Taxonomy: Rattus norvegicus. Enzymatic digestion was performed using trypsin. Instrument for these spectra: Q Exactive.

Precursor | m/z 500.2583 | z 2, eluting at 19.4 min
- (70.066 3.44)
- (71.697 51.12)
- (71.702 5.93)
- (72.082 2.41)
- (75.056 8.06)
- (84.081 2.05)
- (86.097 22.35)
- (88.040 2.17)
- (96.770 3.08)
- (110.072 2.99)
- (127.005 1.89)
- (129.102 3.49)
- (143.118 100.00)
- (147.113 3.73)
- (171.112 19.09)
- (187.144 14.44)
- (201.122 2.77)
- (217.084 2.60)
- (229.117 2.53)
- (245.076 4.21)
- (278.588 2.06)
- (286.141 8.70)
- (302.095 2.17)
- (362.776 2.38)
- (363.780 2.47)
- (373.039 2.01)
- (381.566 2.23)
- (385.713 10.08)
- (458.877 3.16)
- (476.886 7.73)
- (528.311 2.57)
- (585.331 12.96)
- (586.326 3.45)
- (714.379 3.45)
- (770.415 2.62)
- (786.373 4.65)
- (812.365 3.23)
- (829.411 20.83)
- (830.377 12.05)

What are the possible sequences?
1. GIDEGPNGLK, probability 99%

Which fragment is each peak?
70.066: P immonium, 84.081: K-NH3 immonium, 86.097: L/I immonium, 88.040: D immonium, 129.102: y1-H2O, 143.118: a2, 147.113: y1, 171.112: b2, 201.122: internal ID-CO, 217.084: internal DE-CO, 229.117: internal ID, 245.076: internal DE, 286.141: b3, 528.311: y5, 585.331: y6, 714.379: y7, 812.365: y8-NH3, 829.411: y8